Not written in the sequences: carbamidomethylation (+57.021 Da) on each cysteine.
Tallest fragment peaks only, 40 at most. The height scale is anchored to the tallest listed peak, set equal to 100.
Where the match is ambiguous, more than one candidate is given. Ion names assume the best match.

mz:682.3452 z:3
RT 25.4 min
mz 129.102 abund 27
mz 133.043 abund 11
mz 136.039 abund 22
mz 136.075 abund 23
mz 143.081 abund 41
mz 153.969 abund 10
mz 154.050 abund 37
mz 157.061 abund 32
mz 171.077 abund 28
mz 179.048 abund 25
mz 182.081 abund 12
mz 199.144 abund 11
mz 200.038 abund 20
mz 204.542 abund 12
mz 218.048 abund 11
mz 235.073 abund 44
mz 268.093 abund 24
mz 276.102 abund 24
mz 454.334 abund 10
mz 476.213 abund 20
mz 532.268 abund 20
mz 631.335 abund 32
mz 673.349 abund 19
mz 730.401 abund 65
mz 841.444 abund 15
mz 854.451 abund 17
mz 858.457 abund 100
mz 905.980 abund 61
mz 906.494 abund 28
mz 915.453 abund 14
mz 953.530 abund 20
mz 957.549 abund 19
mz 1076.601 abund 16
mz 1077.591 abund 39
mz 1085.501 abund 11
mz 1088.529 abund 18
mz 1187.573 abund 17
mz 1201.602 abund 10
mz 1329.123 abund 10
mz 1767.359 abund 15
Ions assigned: y7+ = 858.457, y6+ = 730.401, y15++ = 905.980, b2+ = 235.073, y5+ = 631.335, b2-CH4SO+ = 171.077, Y immonium = 136.075, y4+ = 532.268, b10+ = 1187.573, y7-NH3+ = 841.444, y1+ = 182.081, VV internal = 199.144, y10+ = 1201.602
Leading candidate: SM[Oxidation]PIRKDDEVQVVRGHY
Match confidence: 0.90
Mods: oxidation on M2; Elemental formula: C87H141N27O28S; Calculated monoisotopic mass: 2044.0160 Da; Error: -1.1 ppm; Bond coverage: 7 of 16; Precursor neutral mass: 2044.014 Da; Order not fixed by the main ion series: S1-M2, P3-D7, D8-V10, R14-H16

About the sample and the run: Source species: Homo sapiens. Fragmentation was done with HCD.